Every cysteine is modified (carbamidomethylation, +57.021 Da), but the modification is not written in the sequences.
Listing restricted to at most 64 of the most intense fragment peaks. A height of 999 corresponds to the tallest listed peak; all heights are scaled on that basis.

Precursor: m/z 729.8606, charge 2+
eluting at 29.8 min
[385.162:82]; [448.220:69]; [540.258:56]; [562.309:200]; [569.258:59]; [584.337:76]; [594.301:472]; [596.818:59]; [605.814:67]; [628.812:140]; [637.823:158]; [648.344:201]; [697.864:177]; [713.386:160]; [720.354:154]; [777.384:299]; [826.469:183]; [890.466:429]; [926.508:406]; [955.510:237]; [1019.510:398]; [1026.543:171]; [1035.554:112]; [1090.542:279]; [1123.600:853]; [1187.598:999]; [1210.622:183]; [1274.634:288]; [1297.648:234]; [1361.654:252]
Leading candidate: PSSPAELESLM(ox)GPK, 90%; else PSSPAELESLMGP(ox)K, 10%
Modifications: oxidation on M11
Elemental formula: C62H103N15O23S
Calculated mass: 1457.7072 Da
Mass error: -0.4 ppm
Matched intensity: 79%
Bonds covered: 9 of 13
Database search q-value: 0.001
Order not fixed by the main ion series: S9-L10, M11-K14
Marked peaks (top candidate): 448.220 y4; 569.258 b6; 584.337 y6-CH4SO; 594.301 y11^2; 628.812 y12-H2O^2; 637.823 y12^2; 648.344 y6; 697.864 p-CH4SO^2; 713.386 y7-CH4SO; 777.384 y7; 826.469 y8-CH4SO; 890.466 y8; 955.510 y9-CH4SO; 1019.510 y9; 1026.543 y10-CH4SO; 1090.542 y10; 1123.600 y11-CH4SO; 1187.598 y11; 1274.634 y12; 1361.654 y13

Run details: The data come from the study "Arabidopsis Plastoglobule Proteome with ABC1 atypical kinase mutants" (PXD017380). The sample under study is from Arabidopsis thaliana. Experimental condition: strain: Col-0; time: 2.5 weeks growth; medium: soil, 16 hour photoperiod. Digestion enzyme: trypsin. Instrument of acquisition: Q Exactive.